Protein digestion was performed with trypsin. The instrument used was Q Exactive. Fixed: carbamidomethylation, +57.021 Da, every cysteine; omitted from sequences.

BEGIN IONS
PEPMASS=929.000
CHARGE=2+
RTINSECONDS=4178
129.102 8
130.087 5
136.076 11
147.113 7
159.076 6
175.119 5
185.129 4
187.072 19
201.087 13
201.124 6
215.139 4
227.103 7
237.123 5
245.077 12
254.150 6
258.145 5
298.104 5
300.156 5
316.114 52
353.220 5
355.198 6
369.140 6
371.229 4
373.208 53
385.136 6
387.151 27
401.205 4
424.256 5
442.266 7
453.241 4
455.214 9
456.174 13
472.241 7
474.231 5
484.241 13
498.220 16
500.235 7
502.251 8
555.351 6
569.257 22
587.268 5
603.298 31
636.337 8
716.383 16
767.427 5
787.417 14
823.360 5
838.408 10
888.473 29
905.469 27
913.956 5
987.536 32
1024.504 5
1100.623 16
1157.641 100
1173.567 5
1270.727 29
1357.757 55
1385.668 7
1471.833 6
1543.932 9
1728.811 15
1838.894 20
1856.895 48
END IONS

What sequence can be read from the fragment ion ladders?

Precursor (2+) at m/z 929.000: neutral mass 1855.985 Da.

The y-ion series, read from the C-terminus, with a start of 19.018 (water plus a proton):
y1 147.113: +128.095 = K
y3 373.208: +226.095 = a gap that could be E + P
y4 502.251: +129.043 = E
y5 603.298: +101.047 = T
y6 716.383: +113.085 = L/I
y7 787.417: +71.034 = A
y8 888.473: +101.056 = T
y9 987.536: +99.063 = V
y10 1100.623: +113.087 = L/I
y11 1157.641: +57.018 = G
y12 1270.727: +113.086 = L/I
y13 1357.757: +87.030 = S
Subtract the last y ion from the whole peptide (MH+): 499.24 = unidentified residues

b fragments, read from the N-terminus, starting with one proton (1.007):
b? 187.072: +186.065 = a gap that could be W, or A + D, or E + G
b? 316.114: +129.042 = E
b? 387.151: +71.037 = A
b? 500.235: +113.084 = L/I
b? 587.268: +87.033 = S

Putting the steps together: [186.065]EALSLGLVTALTE[226.095]K. This is not a full sequence. Leu and Ile weigh the same, so both are written L.

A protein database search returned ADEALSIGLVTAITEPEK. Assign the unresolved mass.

186.065 = AD (calculated 186.064)
226.095 = PE (calculated 226.095)
Its calculated mass is 1855.978 Da, and the precursor gives 1855.985.

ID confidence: high
Ions assigned: 129.102 = y1-H2O, 130.087 = y1-NH3, 147.113 = y1, 159.076 = a2, 185.129 = int. AL, 187.072 = b2, 201.087 = int. EA, 201.124 = int. LS, 215.139 = int. IT, 227.103 = int. EP, 245.077 = int. DE, 258.145 = y2-H2O, 298.104 = b3-H2O, 316.114 = b3, 355.198 = y3-H2O, 369.140 = b4-H2O, 371.229 = int. LSIG, 373.208 = y3, 387.151 = b4, 401.205 = int. EALS, 472.241 = a5, 484.241 = y4-H2O, 500.235 = b5, 502.251 = y4, 569.257 = b6-H2O, 587.268 = b6, 603.298 = y5, 716.383 = y6, 787.417 = y7, 888.473 = y8, 987.536 = y9, 1100.623 = y10, 1157.641 = y11, 1270.727 = y12, 1357.757 = y13